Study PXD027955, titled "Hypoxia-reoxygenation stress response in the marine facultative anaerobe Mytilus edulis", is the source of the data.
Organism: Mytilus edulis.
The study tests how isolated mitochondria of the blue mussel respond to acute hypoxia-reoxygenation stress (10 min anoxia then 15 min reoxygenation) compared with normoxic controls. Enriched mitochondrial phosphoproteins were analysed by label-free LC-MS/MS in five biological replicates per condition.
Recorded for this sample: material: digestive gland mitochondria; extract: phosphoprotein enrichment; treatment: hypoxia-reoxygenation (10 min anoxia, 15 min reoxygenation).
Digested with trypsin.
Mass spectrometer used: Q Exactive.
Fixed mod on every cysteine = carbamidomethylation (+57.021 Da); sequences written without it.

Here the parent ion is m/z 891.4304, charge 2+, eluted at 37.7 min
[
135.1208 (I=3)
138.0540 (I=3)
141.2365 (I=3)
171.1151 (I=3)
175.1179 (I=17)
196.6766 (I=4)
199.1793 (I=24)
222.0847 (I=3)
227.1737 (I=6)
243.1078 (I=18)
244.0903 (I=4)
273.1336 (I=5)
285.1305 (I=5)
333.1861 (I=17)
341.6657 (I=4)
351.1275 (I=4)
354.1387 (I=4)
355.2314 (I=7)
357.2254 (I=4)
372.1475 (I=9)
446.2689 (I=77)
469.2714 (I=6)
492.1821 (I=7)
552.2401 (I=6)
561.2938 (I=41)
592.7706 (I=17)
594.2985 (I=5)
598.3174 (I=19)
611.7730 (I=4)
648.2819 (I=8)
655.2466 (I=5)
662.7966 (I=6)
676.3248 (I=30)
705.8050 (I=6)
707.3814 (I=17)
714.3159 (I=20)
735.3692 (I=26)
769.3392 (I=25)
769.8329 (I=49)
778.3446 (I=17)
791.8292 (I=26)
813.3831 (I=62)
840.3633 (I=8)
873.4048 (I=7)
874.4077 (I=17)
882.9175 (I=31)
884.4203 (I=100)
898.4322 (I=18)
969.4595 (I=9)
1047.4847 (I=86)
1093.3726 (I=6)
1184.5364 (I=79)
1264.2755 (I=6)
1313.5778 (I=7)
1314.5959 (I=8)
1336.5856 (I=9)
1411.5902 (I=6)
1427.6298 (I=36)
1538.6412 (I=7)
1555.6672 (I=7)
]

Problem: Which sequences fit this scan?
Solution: LIQNEHYAHDDIASR
Probability: 0.99

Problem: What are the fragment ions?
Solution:
| m/z | ion |
|---|---|
| 175.1179 | y(1) |
| 199.1793 | a(2) |
| 227.1737 | b(2) |
| 243.1078 | internal QN |
| 244.0903 | internal NE |
| 333.1861 | y(3) |
| 354.1387 | internal QNE-18 |
| 355.2314 | b(3) |
| 372.1475 | internal QNE |
| 446.2689 | y(4) |
| 469.2714 | b(4) |
| 561.2938 | y(5) |
| 592.7706 | y(10)^2+ |
| 598.3174 | b(5) |
| 648.2819 | y(11)-18^2+ |
| 676.3248 | y(6) |
| 705.8050 | y(12)-17^2+ |
| 707.3814 | a(6) |
| 714.3159 | y(12)^2+ |
| 735.3692 | b(6) |
| 769.3392 | y(13)-18^2+ |
| 769.8329 | y(13)-17^2+ |
| 778.3446 | y(13)^2+ |
| 813.3831 | y(7) |
| 882.9175 | p-17^2+ |
| 884.4203 | y(8) |
| 898.4322 | b(7) |
| 969.4595 | b(8) |
| 1047.4847 | y(9) |
| 1184.5364 | y(10) |
| 1313.5778 | y(11) |
| 1336.5856 | b(11) |
| 1427.6298 | y(12) |
| 1538.6412 | y(13)-17 |
| 1555.6672 | y(13) |

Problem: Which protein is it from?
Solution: SPTA (MEDL_68691, A0A8S3VPY6), residues 567 to 581.

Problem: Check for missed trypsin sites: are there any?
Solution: No, none.

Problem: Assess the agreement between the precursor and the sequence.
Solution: By calculation the m/z is 891.4319, which means an error of -1.7 ppm.

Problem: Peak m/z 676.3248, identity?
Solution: Peak m/z 676.3248 -> y(6): the last 6 residues (DDIASR), charge 1+.